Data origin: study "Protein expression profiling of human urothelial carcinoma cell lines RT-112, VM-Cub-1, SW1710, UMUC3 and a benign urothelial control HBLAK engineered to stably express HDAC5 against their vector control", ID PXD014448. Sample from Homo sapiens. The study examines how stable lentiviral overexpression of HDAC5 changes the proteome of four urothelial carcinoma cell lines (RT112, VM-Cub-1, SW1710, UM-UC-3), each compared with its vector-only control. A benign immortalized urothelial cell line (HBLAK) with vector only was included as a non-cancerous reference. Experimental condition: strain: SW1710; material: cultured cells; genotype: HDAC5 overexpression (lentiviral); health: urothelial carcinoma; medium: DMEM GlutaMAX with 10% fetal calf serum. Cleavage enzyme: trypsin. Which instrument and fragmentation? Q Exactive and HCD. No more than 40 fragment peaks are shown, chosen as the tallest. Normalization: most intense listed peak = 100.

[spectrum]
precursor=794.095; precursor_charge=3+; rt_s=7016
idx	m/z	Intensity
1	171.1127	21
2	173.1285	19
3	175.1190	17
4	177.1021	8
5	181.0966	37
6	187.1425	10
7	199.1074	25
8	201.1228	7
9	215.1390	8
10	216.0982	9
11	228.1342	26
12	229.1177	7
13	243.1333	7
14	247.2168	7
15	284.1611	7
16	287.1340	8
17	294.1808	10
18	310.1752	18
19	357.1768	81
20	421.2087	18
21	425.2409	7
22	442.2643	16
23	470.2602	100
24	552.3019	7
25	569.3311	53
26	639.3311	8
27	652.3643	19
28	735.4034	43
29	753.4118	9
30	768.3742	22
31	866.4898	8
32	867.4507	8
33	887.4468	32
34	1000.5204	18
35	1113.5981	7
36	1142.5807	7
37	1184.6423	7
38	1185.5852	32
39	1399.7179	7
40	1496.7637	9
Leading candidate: (cam)-LGEIVTTIPTIGFNVETVEYK (prob. 0.90)
Matched intensity: 75%
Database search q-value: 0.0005
Order not shown by the fragments: T6-I8, T10-I11, G12-N14, T17-E19, Y20-K21
Matched peaks: 470.2602 -> b4, 357.1768 -> b3, 569.3311 -> b5, 181.0966 -> PT-H2O internal, 1185.5852 -> y10, 228.1342 -> b2, 199.1074 -> PT internal, 768.3742 -> y6, 171.1127 -> b1, 173.1285 -> VT-CO internal, 652.3643 -> b6-H2O, 421.2087 -> y3-H2O, 310.1752 -> y2, 442.2643 -> a4, 187.1425 -> TI-CO internal, 753.4118 -> b7-H2O, 1496.7637 -> y13, 867.4507 -> y7, 215.1390 -> TI internal, 866.4898 -> b8-H2O, 639.3311 -> y5, 243.1333 -> EI internal, 229.1177 -> VE internal, 1399.7179 -> y12, 201.1228 -> VT internal